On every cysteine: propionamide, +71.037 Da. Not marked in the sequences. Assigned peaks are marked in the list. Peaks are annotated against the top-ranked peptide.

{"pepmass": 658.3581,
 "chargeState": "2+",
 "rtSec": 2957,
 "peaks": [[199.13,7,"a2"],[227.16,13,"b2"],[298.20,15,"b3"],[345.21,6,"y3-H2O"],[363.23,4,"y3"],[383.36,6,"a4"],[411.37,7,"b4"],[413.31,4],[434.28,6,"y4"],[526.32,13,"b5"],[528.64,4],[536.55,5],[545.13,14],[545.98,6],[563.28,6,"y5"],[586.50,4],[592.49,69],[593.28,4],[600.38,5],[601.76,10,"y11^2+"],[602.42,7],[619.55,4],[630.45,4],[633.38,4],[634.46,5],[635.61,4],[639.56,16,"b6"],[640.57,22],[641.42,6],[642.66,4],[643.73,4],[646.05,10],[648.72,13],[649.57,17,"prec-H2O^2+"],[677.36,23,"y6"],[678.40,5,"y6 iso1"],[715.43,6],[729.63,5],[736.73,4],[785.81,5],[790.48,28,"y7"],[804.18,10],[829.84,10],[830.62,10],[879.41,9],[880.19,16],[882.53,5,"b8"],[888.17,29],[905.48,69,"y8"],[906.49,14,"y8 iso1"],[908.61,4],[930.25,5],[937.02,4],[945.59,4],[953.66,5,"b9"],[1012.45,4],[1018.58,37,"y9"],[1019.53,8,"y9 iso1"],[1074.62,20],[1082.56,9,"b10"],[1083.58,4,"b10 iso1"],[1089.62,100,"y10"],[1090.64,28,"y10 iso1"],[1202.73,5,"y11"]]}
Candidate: ILALDLNEAESK (firm)
Calculated mass: 1314.7031 Da
Precursor error: -1.1 ppm
Matched intensity: 57%
Bonds covered: 10 of 11
Neutral mass: 1314.702 Da

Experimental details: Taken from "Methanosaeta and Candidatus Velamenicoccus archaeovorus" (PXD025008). Experimental condition: run type: fraction series; organism: Methanosaeta and Candidatus Velamenicoccus archaeovorus (enrichment culture); material: cells; medium: methanogenic medium with limonene as carbon source; extract: 10 000 S pellet (10kS cells); fraction: gel slice 02. Digest: trypsin. Data were collected with CID fragmentation on LTQ Orbitrap Velos. The fragment scans are low resolution (about ±0.5 m/z).